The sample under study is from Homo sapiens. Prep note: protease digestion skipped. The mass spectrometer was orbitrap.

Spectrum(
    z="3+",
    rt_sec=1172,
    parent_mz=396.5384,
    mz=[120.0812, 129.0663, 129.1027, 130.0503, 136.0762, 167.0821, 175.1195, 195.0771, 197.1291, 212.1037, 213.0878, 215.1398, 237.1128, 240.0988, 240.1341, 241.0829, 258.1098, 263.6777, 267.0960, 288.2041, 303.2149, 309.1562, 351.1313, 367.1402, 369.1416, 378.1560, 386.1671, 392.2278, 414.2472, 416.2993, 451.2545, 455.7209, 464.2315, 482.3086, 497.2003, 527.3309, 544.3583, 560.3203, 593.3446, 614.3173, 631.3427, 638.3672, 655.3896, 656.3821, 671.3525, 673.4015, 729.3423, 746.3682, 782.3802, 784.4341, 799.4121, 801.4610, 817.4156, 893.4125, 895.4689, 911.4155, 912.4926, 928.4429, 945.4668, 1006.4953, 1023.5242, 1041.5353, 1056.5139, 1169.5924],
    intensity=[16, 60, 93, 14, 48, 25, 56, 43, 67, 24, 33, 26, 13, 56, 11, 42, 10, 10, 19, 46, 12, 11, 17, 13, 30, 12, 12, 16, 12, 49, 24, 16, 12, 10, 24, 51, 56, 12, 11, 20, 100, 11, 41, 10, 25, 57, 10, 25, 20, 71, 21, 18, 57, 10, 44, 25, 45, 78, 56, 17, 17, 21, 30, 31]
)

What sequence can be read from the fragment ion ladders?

With a charge of 3+, the precursor at m/z 396.5384 amounts to 1186.593 Da as a neutral molecule.

y series from the C-terminal end, starting value H2O + H+ (19.018):
y2 288.2041: +269.1863 = possibly L/I + R (order not shown)
y3 416.2993: +128.0952 = K
y4 544.3583: +128.0590 = Q
y5 673.4015: +129.0432 = E
y6 801.4610: +128.0595 = Q
Difference between MH+ and the last y ion: 386.14 = an open gap

b ions, from the N-terminus, starting at a proton (1.007):
b2 258.1098: +257.1025 = possibly A + W, or E + Q (order not shown)
b ion 1056.5139: +798.4041 = an open gap
Difference between MH+ less water and the last b ion: 113.08 = L/I

Given the precursor mass, the b ion at 258.1098 and the y ion at 801.4610 break bonds that are 129.04 apart: E
Given the precursor mass, the b ion at 1056.5139 and the y ion at 288.2041 break bonds that are 156.11 apart: R

Partial sequence: [gap 257.1025]EQEQKRL. L = Leu or Ile.

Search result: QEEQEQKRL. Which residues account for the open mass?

- QE: calculated 257.101, observed 257.1025
Total: 1186.594 Da calculated, 1186.593 Da from the precursor.

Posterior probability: 0.99
Ions assigned: y6-NH3 at 784.4341 | y5 at 673.4015 | b2-H2O at 240.0988 | y4 at 544.3583 | y4-NH3 at 527.3309 | y3 at 416.2993 | y2 at 288.2041 | y7-H2O at 912.4926 | b2-NH3 at 241.0829 | y5-H2O at 655.3896 | b3-H2O at 369.1416 | b8 at 1056.5139 | b4-H2O at 497.2003 | y8-H2O at 1041.5353 | y6 at 801.4610 | y6-H2O^2 at 392.2278 | QEQ internal at 386.1671 | b2 at 258.1098